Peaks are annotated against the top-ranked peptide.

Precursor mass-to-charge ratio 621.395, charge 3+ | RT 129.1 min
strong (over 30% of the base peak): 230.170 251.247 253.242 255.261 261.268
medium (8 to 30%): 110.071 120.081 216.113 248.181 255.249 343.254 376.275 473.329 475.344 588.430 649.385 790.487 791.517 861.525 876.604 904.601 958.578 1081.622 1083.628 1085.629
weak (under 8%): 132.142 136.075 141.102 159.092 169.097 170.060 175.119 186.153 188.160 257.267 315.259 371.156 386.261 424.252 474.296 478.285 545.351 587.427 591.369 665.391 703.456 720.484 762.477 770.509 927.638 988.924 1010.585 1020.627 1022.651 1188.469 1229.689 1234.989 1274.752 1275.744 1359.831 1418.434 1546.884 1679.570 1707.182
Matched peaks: y1 +K(tmt) at 376.275 | y2 +V at 475.344 | y3 +L at 588.430 | y4 +D at 703.456 | y5 +S at 790.487 | y6 +A at 861.525 | y7 +P at 958.578 | y10 +FGI at 1275.744 | b1 +(tmt)-K(tmt) at 587.427 | b3 +FG at 791.517 | b4 +I at 904.601 | b8 at 1274.752 | a4 at 876.604 | Imm-F at 120.081 | whole tag at 230.170
Interpretation: (tmt)-K(tmt)FGIPASDLVK(tmt)
Match confidence: confident, 99%
PTMs: a TMT 6/10/11-plex tag on the N-terminus, a TMT 6/10/11-plex tag on K1 and a TMT 6/10/11-plex tag on K11
Chemical formula: C79[13C]12H151N16[15N]3O21
Calculated mass: 1861.1646 Da
Matched intensity: 28%
Cleavages seen: 9 of 10
From protein: Uncharacterized protein (MGAL_10B044163, A0A8B6CM42)
Neutral mass: 1861.163 Da

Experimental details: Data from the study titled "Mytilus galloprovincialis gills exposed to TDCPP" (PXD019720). In terms of species, the sample is from Mytilus galloprovincialis. Sample conditions: run type: fraction series; material: gills; mixed conditions: control, solvent control (acetone) and TDCPP 10 µg/L at 7 and 28 days; extract: high pH reversed-phase peptide fraction; fraction: fraction 8. Digestion protease: trypsin. Instrument for these spectra: LTQ Orbitrap Elite.